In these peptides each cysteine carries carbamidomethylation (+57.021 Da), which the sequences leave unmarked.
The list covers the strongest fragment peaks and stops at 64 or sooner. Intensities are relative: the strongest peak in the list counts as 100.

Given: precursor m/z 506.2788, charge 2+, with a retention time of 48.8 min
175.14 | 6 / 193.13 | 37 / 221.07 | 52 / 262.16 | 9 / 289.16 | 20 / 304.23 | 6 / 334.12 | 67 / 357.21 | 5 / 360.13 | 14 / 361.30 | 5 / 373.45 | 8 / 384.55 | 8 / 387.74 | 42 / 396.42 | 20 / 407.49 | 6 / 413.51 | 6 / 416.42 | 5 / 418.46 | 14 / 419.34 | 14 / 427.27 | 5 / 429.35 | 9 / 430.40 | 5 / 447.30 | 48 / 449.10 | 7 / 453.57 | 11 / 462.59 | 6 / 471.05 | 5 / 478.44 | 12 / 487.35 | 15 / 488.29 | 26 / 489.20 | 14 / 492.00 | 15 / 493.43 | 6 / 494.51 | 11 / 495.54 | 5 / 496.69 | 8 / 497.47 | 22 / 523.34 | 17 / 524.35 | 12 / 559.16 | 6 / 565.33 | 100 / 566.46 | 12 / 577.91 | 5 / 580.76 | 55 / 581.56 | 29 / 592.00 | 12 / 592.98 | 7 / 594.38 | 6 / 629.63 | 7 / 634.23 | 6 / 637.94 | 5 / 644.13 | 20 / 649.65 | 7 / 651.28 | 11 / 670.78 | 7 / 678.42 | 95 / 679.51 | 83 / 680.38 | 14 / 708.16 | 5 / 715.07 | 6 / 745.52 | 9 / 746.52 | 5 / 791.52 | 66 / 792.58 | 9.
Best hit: GYLIFDVGK
Estimated confidence: very strong
Molecular formula: C49H74N10O13; Precursor error: -0.6 ppm; Intensity explained: 46%; Bonds covered: 4 of 8; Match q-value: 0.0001; Protein: Retrotransposon hotspot (RHS) protein 1 (Tb927.5.295b, B2ZWB7); Residues: 413-421; Organism: Trypanosoma brucei; Precursor neutral mass: 1010.543 Da
Identified fragments:
193.13	a2
221.07	b2
334.12	b3
396.42	y7^2
429.35	b4-18
447.30	b4
497.47	parent-18^2
565.33	y5
566.46	y5 iso1
594.38	b5
678.42	y6
791.52	y7
792.58	y7 iso1

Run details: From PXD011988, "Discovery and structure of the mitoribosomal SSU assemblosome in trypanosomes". The sample analysed here came from Trypanosoma brucei brucei TREU927. Experimental condition: strain: TREU927; material: affinity-purified mitoribosomal small subunit assembly intermediate. The protease here was trypsin. Data acquired on LTQ Orbitrap Elite. Fragment masses are of low resolution, good to about 0.5 m/z.